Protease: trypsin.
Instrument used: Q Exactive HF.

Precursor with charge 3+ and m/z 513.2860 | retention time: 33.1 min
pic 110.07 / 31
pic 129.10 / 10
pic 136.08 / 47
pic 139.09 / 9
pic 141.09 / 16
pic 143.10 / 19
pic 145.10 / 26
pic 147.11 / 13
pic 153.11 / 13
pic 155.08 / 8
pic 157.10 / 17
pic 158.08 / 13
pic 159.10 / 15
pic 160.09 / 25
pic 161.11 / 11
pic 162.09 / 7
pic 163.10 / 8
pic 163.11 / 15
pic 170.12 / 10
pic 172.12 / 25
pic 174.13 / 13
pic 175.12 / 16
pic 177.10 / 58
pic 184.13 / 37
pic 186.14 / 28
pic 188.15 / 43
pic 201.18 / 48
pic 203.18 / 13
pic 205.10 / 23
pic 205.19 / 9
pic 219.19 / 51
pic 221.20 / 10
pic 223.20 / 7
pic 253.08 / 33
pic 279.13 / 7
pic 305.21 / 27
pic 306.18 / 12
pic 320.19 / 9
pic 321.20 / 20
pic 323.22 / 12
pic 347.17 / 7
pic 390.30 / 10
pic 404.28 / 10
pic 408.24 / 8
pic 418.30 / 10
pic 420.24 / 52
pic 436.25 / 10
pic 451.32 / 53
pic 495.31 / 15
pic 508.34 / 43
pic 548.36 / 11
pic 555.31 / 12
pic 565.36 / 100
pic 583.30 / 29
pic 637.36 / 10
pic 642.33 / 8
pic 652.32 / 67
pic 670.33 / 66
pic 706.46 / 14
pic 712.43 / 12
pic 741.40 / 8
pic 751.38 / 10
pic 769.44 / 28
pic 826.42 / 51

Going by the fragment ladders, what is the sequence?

The neutral mass of the precursor (m/z 513.2860, 3+) is 1536.836 Da.

y series from the C-terminal end, starting value H2O + H+ (19.018):
y1 451.32: +432.30 = K(+304.21)
y2 508.34: +57.02 = G
y3 565.36: +57.02 = G
y4 712.43: +147.07 = F
From the end of the y ladder to the whole peptide (MH+): 825.41 = a gap, left open

b series | from N-terminus | start H+ (1.007):
b1 420.24: +419.23 = D with the terminal +304.21
b2 583.30: +163.06 = Y
b3 670.33: +87.03 = S
b ion 826.42: +156.09 = a gap, perhaps R, or G + V

Together the steps give [iTRAQ8plex]-DYS(156.09 Da)FGGK[iTRAQ8plex], with each open stretch written as its mass.

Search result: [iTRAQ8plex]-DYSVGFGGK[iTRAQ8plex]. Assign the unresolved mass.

156.09: VG, 156.090 by calculation
The whole peptide comes to 1536.840 Da, against 1536.836 measured.

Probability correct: 0.99
Identified fragments:
- 136.08: immonium Y
- 305.21: intact tag
- 420.24: b1
- 451.32: y1
- 508.34: y2
- 555.31: a2
- 565.36: y3
- 583.30: b2
- 642.33: a3
- 652.32: b3-H2O
- 670.33: b3
- 712.43: y4
- 826.42: b5